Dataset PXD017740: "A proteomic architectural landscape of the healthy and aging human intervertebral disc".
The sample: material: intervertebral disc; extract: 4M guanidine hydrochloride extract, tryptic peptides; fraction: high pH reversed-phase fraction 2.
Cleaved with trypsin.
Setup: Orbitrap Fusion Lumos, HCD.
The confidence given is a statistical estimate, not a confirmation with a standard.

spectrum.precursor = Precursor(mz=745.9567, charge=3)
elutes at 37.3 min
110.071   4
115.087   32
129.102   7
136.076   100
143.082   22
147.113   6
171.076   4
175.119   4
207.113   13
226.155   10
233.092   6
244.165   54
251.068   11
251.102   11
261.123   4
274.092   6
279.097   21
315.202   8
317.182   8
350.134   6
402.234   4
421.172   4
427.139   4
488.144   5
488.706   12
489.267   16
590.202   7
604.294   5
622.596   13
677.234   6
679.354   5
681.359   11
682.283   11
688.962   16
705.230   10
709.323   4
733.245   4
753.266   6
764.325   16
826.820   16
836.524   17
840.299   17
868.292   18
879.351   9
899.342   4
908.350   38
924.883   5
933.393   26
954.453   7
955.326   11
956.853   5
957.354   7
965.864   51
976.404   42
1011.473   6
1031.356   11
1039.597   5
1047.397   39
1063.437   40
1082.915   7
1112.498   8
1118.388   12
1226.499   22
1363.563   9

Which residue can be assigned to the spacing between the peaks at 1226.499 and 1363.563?
The spacing comes out at 137.064. That corresponds to histidine (H), residue mass 137.059.

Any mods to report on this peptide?
Yes, report carbamidomethylation on C6 and carbamidomethylation on C13.

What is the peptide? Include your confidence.
#1 AAYDYC(cam)EHYSPDC(cam)DSSAPK | 99%

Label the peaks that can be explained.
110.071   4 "imm(H)"
115.087   32 "a2"
129.102   7 "y1-18"
136.076   100 "imm(Y)"
143.082   22 "b2"
147.113   6 "y1"
171.076   4 "?"
175.119   4 "?"
207.113   13 "?"
226.155   10 "y2-18"
233.092   6 "internal-YS-18"
244.165   54 "y2"
251.068   11 "?"
251.102   11 "internal-YS"
261.123   4 "?"
274.092   6 "?"
279.097   21 "internal-YD"
315.202   8 "y3"
317.182   8 "?"
350.134   6 "internal-AYD"
402.234   4 "y4"
421.172   4 "b4"
427.139   4 "internal-C(cam)EH"
488.144   5 "internal-PDC(cam)D"
488.706   12 "y9(2+)"
489.267   16 "y5"
590.202   7 "internal-YC(cam)EH"
604.294   5 "y6"
622.596   13 "?"
677.234   6 "?"
679.354   5 "?"
681.359   11 "?"
682.283   11 "y12(2+)"
688.962   16 "?"
705.230   10 "?"
709.323   4 "?"
733.245   4 "?"
753.266   6 "?"
764.325   16 "y7"
826.820   16 "y14(2+)"
836.524   17 "?"
840.299   17 "?"
868.292   18 "?"
879.351   9 "y8"
899.342   4 "y15-18(2+)"
908.350   38 "y15(2+)"
924.883   5 "?"
933.393   26 "?"
954.453   7 "?"
955.326   11 "?"
956.853   5 "y16-18(2+)"
957.354   7 "y16-17(2+)"
965.864   51 "y16(2+)"
976.404   42 "y9"
1011.473   6 "?"
1031.356   11 "?"
1039.597   5 "?"
1047.397   39 "y17(2+)"
1063.437   40 "y10"
1082.915   7 "y18(2+)"
1112.498   8 "?"
1118.388   12 "?"
1226.499   22 "y11"
1363.563   9 "y12"

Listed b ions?
b2 and b4.

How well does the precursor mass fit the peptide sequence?
The expected m/z is 745.9580, making the error -1.7 ppm.

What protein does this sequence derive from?
Collagen alpha-1(XI) chain (COL11A1, P12107), residues 231 to 249.